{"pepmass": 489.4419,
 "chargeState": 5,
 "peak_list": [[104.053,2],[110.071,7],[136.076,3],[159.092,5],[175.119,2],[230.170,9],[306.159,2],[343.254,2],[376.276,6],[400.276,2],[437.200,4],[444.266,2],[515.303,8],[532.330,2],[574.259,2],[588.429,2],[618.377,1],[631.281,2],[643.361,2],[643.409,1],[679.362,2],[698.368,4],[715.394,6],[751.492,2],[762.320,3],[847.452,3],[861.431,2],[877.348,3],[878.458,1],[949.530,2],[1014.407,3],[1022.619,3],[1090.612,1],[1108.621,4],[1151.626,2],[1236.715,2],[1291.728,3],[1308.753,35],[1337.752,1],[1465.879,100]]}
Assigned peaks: 230.170: intact tag, 515.303: b3, 110.071: imm. H, 715.394: b8^2, 159.092: imm. W, 437.200: y3, 877.348: y7, 1014.407: y8, 762.320: y6, 175.119: y1, 643.361: b4, 631.281: y5, 574.259: y4, 306.159: y2, 400.276: b2, 343.254: b1, 104.053: imm. M
Candidates:
1. [+229.1629]-IGDQWDK[+229.1629]QHDMGHMMR: 0.99
Modifications: a TMT 6/10/11-plex tag on the N-terminus and a TMT 6/10/11-plex tag on K7; Calculated mass: 2442.1761 Da; Precursor error: -1.2 ppm; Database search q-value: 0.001; Protein: Fibronectin (FN1, P02751); Location: 480-495

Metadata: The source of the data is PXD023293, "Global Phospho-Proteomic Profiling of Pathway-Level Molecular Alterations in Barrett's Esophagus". Species sampled: Homo sapiens. The peptides come from proteins digested with trypsin. Instrument = Q Exactive HF-X. Fragment m/z values are singly charged equivalents where a charge could be assigned, and as recorded otherwise.